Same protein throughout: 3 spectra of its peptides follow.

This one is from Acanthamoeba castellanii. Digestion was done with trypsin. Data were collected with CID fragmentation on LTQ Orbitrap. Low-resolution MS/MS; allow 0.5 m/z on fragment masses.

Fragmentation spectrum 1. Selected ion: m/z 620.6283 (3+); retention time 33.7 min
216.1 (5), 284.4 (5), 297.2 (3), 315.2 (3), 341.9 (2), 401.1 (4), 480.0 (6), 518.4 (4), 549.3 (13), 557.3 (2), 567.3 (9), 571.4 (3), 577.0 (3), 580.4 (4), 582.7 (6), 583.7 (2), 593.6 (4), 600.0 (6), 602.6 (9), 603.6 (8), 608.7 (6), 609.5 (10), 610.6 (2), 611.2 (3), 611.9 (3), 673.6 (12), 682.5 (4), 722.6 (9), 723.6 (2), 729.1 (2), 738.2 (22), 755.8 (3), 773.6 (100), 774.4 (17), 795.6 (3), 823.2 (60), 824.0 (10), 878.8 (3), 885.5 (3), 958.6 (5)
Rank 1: NTVAEC[Carbamidomethyl]NIYLDPHSAR
Confidence in the match: near certain
Fragment annotation: y13++ 773.6, y14++ 823.2, y12++ 738.2, y14+++ or y5-H2O 549.3, y11++ 673.6, y5 567.3, y8++ 480.0, y5++ 284.4, b2 216.1, y8 958.6, y10++ 593.6, y6 682.5, y7 795.6, b3-H2O 297.2, y6++ 341.9

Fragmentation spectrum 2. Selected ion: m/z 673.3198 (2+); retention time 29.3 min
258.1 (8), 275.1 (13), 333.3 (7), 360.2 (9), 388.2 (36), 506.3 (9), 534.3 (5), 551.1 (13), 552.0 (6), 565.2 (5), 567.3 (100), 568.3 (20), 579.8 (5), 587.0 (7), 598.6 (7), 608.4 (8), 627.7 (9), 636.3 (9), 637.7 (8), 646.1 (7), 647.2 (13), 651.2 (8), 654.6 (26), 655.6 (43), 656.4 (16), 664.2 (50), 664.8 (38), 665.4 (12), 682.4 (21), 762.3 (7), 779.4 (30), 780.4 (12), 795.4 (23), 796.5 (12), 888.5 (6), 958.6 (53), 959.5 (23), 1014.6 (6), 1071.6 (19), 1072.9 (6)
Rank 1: C[Carbamidomethyl]NIYLDPHSAR
Confidence in the match: near certain
Fragment annotation: y5 567.3, y8 958.6, parent-H2O++ 664.2, b3 388.2, b6 779.4, y8 M+1 959.5, y7 795.4, y6 682.4, y5 M+1 568.3, y9 1071.6, b2 275.1, b6 M+1 780.4, y7 M+1 796.5, a5 636.3, a3 360.2, b2-NH3 258.1, b6-NH3 762.3, y3 333.3, b4-NH3 534.3

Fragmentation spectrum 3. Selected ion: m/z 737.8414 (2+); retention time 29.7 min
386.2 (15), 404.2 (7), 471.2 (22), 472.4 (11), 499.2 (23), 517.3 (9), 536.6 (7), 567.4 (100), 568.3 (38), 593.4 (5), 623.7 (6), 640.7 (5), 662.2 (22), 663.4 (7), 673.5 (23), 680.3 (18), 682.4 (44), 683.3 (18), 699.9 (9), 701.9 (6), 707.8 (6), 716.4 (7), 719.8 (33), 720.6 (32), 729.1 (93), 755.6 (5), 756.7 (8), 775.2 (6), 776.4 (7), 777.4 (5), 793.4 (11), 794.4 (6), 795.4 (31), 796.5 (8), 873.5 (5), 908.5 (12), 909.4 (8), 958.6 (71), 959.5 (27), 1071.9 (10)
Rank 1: EC[Carbamidomethyl]NIYLDPHSAR
Confidence in the match: near certain
Fragment annotation: y5 567.4, parent-H2O++ 729.1, y8 958.6, y6 682.4, y5 M+1 568.3, y7 795.4, y8 M+1 959.5, b4-H2O 499.2, y11++ 673.5, b5-H2O 662.2, b5 680.3, y6 M+1 683.3, b3-H2O 386.2, b7 908.5, b6 793.4, b4 517.3, b7 M+1 909.4, y7 M+1 796.5, y9++ 536.6, b6-NH3 776.4, b3 404.2, b6 M+1 794.4, y10++ 593.4

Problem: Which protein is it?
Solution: Inosineuridine preferring nucleoside hydrolase family protein (ACA1_101060, L8GG65).

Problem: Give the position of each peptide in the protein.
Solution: NTVAECNIYLDPHSAR (195-210), ECNIYLDPHSAR (199-210), CNIYLDPHSAR (200-210).

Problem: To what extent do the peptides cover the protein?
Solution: 16 of 340 residues, which is 5%.